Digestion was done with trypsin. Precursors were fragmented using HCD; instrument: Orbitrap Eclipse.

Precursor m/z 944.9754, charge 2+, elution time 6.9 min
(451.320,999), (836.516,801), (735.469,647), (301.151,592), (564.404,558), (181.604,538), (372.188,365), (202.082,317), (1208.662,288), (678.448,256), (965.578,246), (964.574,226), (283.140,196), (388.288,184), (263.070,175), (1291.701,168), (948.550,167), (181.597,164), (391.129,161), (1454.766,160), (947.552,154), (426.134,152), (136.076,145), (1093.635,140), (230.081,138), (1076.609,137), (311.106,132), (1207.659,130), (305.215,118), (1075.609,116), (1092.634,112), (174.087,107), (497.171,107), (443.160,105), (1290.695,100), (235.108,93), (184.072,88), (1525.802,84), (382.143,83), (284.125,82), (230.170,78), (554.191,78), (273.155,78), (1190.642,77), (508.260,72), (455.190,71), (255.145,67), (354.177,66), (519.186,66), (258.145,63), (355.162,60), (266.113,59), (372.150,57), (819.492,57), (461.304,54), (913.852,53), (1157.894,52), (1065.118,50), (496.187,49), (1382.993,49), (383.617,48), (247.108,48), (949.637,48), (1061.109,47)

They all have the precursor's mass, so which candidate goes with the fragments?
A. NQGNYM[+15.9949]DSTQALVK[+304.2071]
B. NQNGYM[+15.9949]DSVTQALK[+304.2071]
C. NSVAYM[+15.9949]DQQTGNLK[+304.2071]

C, which is NSVAYM[+15.9949]DQQTGNLK[+304.2071]. b and y ion matches: 1 for A, 2 for B and 11 for C.

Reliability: very strong
Annotation: y1 = 451.320, y5 = 836.516, y4 = 735.469, b3 = 301.151, y2 = 564.404, b4 = 372.188, b2 = 202.082, y3 = 678.448, y6 isotope = 965.578, y6 = 964.574, b3-H2O = 283.140, M[+15.9949]D internal = 263.070, y6-NH3 isotope = 948.550, M[+15.9949]DQ internal = 391.129, y6-NH3 = 947.552, YM[+15.9949]D internal = 426.134, immonium Y = 136.076, y7 isotope = 1093.635, y7-NH3 isotope = 1076.609, YM[+15.9949] internal = 311.106, y8 = 1207.659, intact tag = 305.215, y7-NH3 = 1075.609, y7 = 1092.634, a2 = 174.087, AYM[+15.9949]D internal = 497.171, y9-CH4SO = 1290.695, AY internal = 235.108, b2-H2O = 184.072, AYM[+15.9949] internal = 382.143, b3-NH3 = 284.125, YM[+15.9949]DQ internal = 554.191, a3 = 273.155, y8-NH3 = 1190.642, b4-H2O = 354.177, M[+15.9949]DQQ internal = 519.186, SVA internal = 258.145, b4-NH3 = 355.162, DQQ internal = 372.150, y5-NH3 = 819.492